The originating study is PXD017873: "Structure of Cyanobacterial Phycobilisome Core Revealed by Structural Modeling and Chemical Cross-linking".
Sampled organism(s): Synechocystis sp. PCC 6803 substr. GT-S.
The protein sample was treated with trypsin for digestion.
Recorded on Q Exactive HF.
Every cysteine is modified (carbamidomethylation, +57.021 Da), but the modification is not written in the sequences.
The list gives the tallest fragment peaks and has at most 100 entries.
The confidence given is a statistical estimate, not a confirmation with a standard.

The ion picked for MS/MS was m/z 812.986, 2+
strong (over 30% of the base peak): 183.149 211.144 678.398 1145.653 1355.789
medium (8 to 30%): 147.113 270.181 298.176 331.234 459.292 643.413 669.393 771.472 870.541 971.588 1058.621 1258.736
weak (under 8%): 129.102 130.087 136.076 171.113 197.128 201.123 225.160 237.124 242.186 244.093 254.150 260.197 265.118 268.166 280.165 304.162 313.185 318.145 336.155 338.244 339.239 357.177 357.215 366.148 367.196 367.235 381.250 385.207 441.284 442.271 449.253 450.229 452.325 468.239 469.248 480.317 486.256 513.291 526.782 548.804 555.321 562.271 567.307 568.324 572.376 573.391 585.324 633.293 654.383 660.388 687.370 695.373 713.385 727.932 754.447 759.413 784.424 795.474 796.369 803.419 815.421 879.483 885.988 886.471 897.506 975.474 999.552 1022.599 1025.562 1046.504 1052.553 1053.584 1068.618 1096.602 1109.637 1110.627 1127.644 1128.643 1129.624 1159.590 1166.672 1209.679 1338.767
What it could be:
* LGVPISSTVQAIQAIK, 0.99
PTMs: none; Molecular formula: C73H129N19O22; Monoisotopic mass: 1623.9560 Da; Explained intensity: 80%; Taxon: Synechocystis sp.; Order not shown by the fragments: L1-G2
Peak assignments: y_1 +K 147.11; y_2 +I 260.20; y_3 +A 331.23; y_4 +Q 459.29; y_5 +I 572.38; y_6 +A 643.41; y_7 +Q 771.47; y_8 +V 870.54; y_9 +T 971.59; y_10 +S 1058.62; y_11 +S 1145.65; y_12 +I 1258.74; y_13 +P 1355.79; y_13²⁺ 678.40; y_14²⁺ +V 727.93; b_2 +LG 171.11; b_3 +V 270.18; b_4 +P 367.24; b_5 +I 480.32; b_7 +SS 654.38; b_11 1053.58; b_12 +I 1166.67; y_1-H2O 129.10; y_1-NH3 130.09; y_4-H2O 441.28; y_7-NH3 754.45; y_11-H2O 1127.64; y_13-NH3 1338.77; y_13-H2O²⁺ 669.39; a_3 242.19; a_4 339.24; a_5 452.33; internal PI-CO 183.15; internal VP 197.13; internal IS 201.12; internal PI 211.14; internal GVP 254.15; internal PIS-H2O 280.17; internal PIS 298.18; internal QAI 313.19; internal PISS 385.21; internal PISST 486.26; internal PISSTV 585.32; y_11-H2O 13C 1128.64